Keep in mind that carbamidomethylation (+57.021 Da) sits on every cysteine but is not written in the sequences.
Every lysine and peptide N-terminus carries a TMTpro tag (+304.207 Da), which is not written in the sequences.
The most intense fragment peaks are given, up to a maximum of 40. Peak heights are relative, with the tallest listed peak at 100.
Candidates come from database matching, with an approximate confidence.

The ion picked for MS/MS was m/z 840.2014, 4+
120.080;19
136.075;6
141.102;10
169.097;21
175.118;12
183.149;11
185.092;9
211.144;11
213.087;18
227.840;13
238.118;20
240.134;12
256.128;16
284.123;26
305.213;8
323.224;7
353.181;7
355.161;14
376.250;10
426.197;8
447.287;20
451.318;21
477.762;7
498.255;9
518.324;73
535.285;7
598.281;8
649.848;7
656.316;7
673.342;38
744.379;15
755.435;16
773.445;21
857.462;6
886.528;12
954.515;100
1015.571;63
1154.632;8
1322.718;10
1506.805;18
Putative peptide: AAAPGTLEPDAAAATPAAPSPASLPLAPGCALR (prob. 90%)
Elemental formula: C141[13C]7H242N38[15N]2O46S
Precursor error: +1.2 ppm
Cleavages seen: 14 of 32
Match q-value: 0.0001
From protein: Refilin-B (RFLNB, Q8N5W9)
Residues: 52-84
Neutral mass: 3356.776 Da
Peak assignments: 954.515 is y9, 518.324 is b3, 1015.571 is b8, 673.342 is y6, 284.123 is internal-PDA, 169.097 is internal-AP, 773.445 is b6, 238.118 is internal-PGT-H2O, 447.287 is b2, 213.087 is internal-PD, 1506.805 is y15, 256.128 is internal-PGT, 755.435 is b6-H2O, 744.379 is y7, 355.161 is internal-PDAA, 886.528 is b7, 175.118 is y1, 240.134 is internal-AAP, 183.149 is internal-LP-CO, 211.144 is internal-LP, 376.250 is b1, 141.102 is internal-AP-CO, 1322.718 is y13, 185.092 is internal-PS, 498.255 is internal-PGTLE, 1154.632 is y11, 305.213 is intact tag, 426.197 is internal-PDAAA, 353.181 is internal-APSP, 656.316 is y6-NH3, 477.762 is y9++, 857.462 is y8

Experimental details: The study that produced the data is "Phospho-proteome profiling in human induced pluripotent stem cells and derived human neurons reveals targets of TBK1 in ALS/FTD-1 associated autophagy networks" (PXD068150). This one is from Homo sapiens. Cell pellets lysed in guanidine HCl, reduced, alkylated, LysC/trypsin digested, TMTpro 18-plex labelled and pooled; TiO2 phosphopeptide enrichment with flow-through kept; high-pH reversed-phase fractionation; Orbitrap LC-MS/MS with HCD MS2. Sample conditions: method: TMTpro 18-plex, Orbitrap HCD MS2. The proteins were cleaved with trypsin. The experiment used HCD for fragmentation.